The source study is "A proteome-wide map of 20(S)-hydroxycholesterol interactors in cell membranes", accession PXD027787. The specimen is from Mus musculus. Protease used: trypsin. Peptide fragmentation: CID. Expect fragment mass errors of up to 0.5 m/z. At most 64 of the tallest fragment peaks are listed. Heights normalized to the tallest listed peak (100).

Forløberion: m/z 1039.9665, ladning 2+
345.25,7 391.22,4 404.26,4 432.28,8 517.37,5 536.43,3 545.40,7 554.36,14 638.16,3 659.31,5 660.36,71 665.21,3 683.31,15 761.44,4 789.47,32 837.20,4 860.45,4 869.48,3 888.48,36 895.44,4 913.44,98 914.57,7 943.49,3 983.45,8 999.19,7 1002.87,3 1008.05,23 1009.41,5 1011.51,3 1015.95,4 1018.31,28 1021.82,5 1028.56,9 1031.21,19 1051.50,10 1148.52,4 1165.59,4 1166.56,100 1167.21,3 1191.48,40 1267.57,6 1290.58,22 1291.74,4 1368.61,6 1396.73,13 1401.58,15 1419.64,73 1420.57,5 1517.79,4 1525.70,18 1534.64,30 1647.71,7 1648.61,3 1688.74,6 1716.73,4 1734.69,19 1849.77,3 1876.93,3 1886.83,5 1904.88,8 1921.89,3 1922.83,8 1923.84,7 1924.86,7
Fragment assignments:
mz,ion
1166.56,b_8
913.44,y_7
1419.64,y_11
660.36,b_4
1191.48,y_9
888.48,b_6
789.47,b_5
1534.64,y_12
1290.58,y_10
1031.21,precursor-H2O 2+
1734.69,y_14
1525.70,b_11
683.31,y_5
1401.58,y_11-H2O
554.36,y_4
1396.73,b_10
1051.50,b_7
1028.56,y_8
432.28,b_2
1904.88,b_14
345.25,b_1
545.40,b_3
914.57,y_7 iso1
1647.71,y_13
1368.61,a_10
1267.57,b_9
1688.74,b_12
1886.83,b_14-H2O
1420.57,y_11 iso1
517.37,a_3
761.44,a_5
860.45,a_6
1148.52,b_8-H2O
404.26,a_2
1291.74,y_10 iso1
895.44,y_7-H2O
1716.73,y_14-H2O
391.22,y_3
1011.51,y_8-NH3
536.43,y_4-H2O
1648.61,y_13 iso1
1876.93,a_14
Peptide candidates:
#1 (+229.16)-DSIDEVYDTEEYSER | 99%
Modified residues: a TMT 6/10/11-plex tag on the N-terminus
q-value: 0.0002
Protein match: CD109 antigen (Cd109, Q8R422)
Position in protein: 651-665
Stretches of unproven order: S13-E14